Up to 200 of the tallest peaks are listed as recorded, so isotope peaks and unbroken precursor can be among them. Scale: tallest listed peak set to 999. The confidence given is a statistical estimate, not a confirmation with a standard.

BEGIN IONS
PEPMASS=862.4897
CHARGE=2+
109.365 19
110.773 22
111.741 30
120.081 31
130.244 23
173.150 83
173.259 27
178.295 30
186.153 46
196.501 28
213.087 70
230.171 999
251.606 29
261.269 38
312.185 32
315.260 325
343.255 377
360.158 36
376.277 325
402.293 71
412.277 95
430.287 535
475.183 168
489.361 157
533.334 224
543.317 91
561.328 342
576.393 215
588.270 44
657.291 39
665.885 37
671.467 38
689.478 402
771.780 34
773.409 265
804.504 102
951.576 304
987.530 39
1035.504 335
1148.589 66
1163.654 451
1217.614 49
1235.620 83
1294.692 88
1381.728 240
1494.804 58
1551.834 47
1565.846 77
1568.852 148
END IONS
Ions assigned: y1+ +K[TMT6plex] = 376.277 | y2+ +L = 489.361 | y3+ +S = 576.393 | y4+ +L = 689.478 | y5+ +D = 804.504 | y6+ +F = 951.576 | y8+ +PD = 1163.654 | y9+ +M = 1294.692 | y10+ +S = 1381.728 | b1+ +[TMT6plex]-I = 343.255 | b2+ +S = 430.287 | b3+ +M = 561.328 | b5+ +PD = 773.409 | b7+ +FD = 1035.504 | b8+ +L = 1148.589 | b9+ +S = 1235.620 | y4-H2O+ = 671.467 | b2-H2O+ = 412.277 | b3-H2O+ = 543.317 | b9-H2O+ = 1217.614 | a1+ = 315.260 | a2+ = 402.293 | a3+ = 533.334 | PD internal = 213.087 | PDF internal = 360.158 | PDFD internal = 475.183 | PDFDL internal = 588.270 | imm(F) = 120.081 | intact tag = 230.171
Peptide call: [TMT6plex]-ISMPDFDLSLK[TMT6plex] (very strong, 99%)
Molecular formula: C73[13C]8H132N14[15N]2O22S | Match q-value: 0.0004 | From protein: AHNAK nucleoprotein (AHNAK, A0A8C0MJ24) | Location: 4581-4591 | Taxon: Canis lupus | Observed mass: 1722.965 Da

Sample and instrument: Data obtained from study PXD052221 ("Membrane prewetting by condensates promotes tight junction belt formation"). Sample origin: Canis lupus familiaris. Conditions of this sample: strain: MDCK-II. Peptides were generated by digestion with trypsin. The instrument was Orbitrap Fusion Lumos.